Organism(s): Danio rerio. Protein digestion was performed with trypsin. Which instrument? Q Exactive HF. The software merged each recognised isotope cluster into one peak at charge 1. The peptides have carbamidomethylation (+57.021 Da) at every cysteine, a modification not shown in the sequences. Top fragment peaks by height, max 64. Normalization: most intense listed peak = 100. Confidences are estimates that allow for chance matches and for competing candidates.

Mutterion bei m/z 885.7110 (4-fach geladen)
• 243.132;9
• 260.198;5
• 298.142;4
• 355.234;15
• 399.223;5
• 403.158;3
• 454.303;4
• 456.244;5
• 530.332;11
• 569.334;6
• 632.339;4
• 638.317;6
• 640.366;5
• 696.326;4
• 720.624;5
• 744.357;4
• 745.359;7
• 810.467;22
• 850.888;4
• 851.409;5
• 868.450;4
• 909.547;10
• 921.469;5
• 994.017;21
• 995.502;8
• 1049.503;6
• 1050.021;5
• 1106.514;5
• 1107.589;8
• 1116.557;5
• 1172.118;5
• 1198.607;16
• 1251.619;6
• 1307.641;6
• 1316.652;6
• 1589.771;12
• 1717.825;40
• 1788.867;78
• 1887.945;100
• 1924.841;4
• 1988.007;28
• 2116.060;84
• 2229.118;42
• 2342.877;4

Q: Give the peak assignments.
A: 260.198: y2 +LK | 530.332: y5 +AAQ | 638.317: y11++ | 1589.771: y14 +TVN | 1717.825: y15 +Q | 1788.867: y16 +A | 1887.945: y17 +V | 994.017: y18++ +V | 2116.060: y19 +E | 2229.118: y20 +L | 1251.619: y22++ +CL | 355.234: b3 +LQL | 454.303: b4 +V | 569.334: b5 +D | 640.366: b6 +A | 810.467: b8 +GL | 909.547: b9 +V | 1198.607: b11 +EC | 1050.021: y19-NH3++ | 1307.641: y23-NH3++ | 399.223: int LVDA | 456.244: int QLVD

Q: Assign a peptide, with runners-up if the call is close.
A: LQLVDAGLVECLLEVVAQTVNSEREEDAAQLK (0.99)